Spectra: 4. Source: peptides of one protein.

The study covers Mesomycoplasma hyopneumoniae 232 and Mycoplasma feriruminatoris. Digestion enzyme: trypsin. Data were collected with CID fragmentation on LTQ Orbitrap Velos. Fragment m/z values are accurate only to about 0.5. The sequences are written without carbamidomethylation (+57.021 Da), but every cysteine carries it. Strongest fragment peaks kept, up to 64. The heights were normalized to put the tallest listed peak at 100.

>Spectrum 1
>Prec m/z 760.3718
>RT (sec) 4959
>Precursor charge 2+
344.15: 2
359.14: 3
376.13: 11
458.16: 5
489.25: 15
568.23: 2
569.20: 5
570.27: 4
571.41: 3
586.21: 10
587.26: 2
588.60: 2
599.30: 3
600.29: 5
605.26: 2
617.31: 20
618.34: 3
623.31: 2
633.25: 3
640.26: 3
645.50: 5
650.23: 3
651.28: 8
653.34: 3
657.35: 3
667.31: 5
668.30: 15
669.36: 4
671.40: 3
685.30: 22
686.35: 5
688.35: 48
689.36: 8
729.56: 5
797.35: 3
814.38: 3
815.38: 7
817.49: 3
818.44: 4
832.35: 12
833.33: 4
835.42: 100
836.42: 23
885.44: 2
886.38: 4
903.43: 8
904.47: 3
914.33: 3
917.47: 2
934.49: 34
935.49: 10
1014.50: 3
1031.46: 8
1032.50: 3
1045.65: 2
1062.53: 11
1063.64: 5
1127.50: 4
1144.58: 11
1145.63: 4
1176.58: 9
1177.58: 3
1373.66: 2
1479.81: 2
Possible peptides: {"DDLNQVFAQINDK": "99%"}
Ion assignments: b3 = 344.15; y3-NH3 = 359.14; y3 = 376.13; b4 = 458.16; y4 = 489.25; b5-H2O = 568.23; b5-NH3 = 569.20; b5 = 586.21; b5 M+1 = 587.26; y5-H2O = 599.30; y5-NH3 = 600.29; y5 = 617.31; y5 M+1 = 618.34; y11++ = 645.50; a6 = 657.35; b6-H2O = 667.31; b6-NH3 = 668.30; b6-NH3 M+1 = 669.36; y6-NH3 = 671.40; b6 = 685.30; b6 M+1 = 686.35; y6 = 688.35; y6 M+1 = 689.36; b7-H2O = 814.38; b7-NH3 = 815.38; y7-H2O = 817.49; y7-NH3 = 818.44; b7 = 832.35; b7 M+1 = 833.33; y7 = 835.42; y7 M+1 = 836.42; b8-H2O = 885.44; b8-NH3 = 886.38; b8 = 903.43; b8 M+1 = 904.47; y8-NH3 = 917.47; y8 = 934.49; y8 M+1 = 935.49; b9-NH3 = 1014.50; b9 = 1031.46; b9 M+1 = 1032.50; y9 = 1062.53; y9 M+1 = 1063.64; b10-NH3 = 1127.50; b10 = 1144.58; b10 M+1 = 1145.63; y10 = 1176.58; y10 M+1 = 1177.58; b12 = 1373.66

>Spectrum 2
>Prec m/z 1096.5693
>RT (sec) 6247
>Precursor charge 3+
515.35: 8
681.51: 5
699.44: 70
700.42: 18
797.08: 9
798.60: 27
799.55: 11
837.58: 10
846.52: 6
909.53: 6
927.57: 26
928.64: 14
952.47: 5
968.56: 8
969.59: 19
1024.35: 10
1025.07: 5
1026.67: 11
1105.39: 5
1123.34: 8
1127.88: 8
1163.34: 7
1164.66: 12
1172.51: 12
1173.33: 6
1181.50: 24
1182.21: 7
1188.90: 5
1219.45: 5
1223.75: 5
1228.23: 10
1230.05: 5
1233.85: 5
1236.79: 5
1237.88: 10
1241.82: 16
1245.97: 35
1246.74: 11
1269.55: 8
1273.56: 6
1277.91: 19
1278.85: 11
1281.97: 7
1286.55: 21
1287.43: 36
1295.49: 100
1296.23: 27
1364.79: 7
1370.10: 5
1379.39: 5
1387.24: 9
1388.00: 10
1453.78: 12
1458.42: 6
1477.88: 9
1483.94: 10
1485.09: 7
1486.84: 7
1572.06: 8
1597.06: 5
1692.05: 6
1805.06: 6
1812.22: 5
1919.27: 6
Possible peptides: {"SGNDIHVNMPVSIIDVINQNTVEVPSPTGLK": "99%"}
Ion assignments: y5 = 515.35; y7-H2O = 681.51; y7 = 699.44; y7 M+1 = 700.42; b15++ = 797.08; y8 = 798.60; y8 M+1 = 799.55; b8 or b16-H2O++ = 837.58; b16++ = 846.52; y9-H2O = 909.53; y9 = 927.57; y9 M+1 = 928.64; b9 = 968.56; b19++ = 1024.35; y10 = 1026.67; y11 = 1127.88; b11 = 1164.66; b22++ = 1181.50; b23-H2O++ = 1236.79; y12 = 1241.82; b23++ = 1245.97; b24++ = 1295.49; b13 = 1364.79; b26++ = 1387.24; b14 = 1477.88; y14 = 1483.94; y14 M+1 = 1485.09; y15 = 1597.06; b16 = 1692.05; b17 = 1805.06

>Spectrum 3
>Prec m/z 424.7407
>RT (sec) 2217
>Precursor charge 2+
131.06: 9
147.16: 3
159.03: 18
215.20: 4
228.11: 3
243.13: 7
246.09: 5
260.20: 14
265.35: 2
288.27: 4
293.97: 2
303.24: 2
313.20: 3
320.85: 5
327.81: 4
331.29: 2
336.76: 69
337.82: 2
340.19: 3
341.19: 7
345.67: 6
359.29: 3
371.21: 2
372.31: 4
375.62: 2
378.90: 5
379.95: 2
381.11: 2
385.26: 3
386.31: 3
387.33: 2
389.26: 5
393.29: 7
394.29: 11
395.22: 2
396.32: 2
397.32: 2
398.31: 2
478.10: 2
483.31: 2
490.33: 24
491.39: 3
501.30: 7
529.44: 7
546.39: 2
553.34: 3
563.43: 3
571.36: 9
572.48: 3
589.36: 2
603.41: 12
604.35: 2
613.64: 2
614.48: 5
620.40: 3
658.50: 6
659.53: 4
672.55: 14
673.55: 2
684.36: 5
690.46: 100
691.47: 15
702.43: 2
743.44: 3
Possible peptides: {"SASLTEIK": "99%"}
Ion assignments: a2 = 131.06; y1 = 147.16; b2 = 159.03; b3-H2O = 228.11; b3 = 246.09; y2 = 260.20; y6-H2O++ = 336.76; b4-H2O = 341.19; b4 = 359.29; y3 = 389.26; y4 = 490.33; y4 M+1 = 491.39; b6-H2O = 571.36; b6-H2O M+1 = 572.48; y5 = 603.41; y5 M+1 = 604.35; b7-H2O = 684.36; y6 = 690.46; y6 M+1 = 691.47; b7 = 702.43; y7-H2O = 743.44

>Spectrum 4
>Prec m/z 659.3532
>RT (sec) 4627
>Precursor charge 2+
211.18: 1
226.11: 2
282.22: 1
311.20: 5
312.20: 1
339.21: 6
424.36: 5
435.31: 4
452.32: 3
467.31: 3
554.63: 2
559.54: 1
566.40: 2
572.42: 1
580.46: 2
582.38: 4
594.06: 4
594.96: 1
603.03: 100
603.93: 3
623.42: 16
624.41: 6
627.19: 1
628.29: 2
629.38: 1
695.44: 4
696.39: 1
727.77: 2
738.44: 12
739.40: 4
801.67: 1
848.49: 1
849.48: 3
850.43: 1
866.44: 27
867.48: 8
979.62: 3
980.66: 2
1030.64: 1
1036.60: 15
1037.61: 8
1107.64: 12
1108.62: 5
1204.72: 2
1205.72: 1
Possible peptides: {"IPAGIQDGMFIR": "99%"}
Ion assignments: b2 = 211.18; b3 = 282.22; a4 = 311.20; b4 = 339.21; a5 = 424.36; y3 = 435.31; b5 = 452.32; y10++ = 554.63; y4 = 566.40; b6 = 580.46; y11-H2O++ = 594.06; y11++ = 603.03; y5 = 623.42; y5 M+1 = 624.41; b7 = 695.44; b7 M+1 = 696.39; y6 = 738.44; y6 M+1 = 739.40; y7-H2O = 848.49; y7-NH3 = 849.48; y7-NH3 M+1 = 850.43; y7 = 866.44; y7 M+1 = 867.48; y8 = 979.62; y8 M+1 = 980.66; y9 = 1036.60; y9 M+1 = 1037.61; y10 = 1107.64; y10 M+1 = 1108.62; y11 = 1204.72; y11 M+1 = 1205.72

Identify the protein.
Chaperone protein DnaJ (dnaJ, Q601X8, Mesomycoplasma hyopneumoniae).

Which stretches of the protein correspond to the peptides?
SASLTEIK (15-22), IPAGIQDGMFIR (229-240), SGNDIHVNMPVSIIDVINQNTVEVPSPTGLK (272-302), DDLNQVFAQINDK (352-364).

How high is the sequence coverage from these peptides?
17% coverage, from 64 of 368 residues.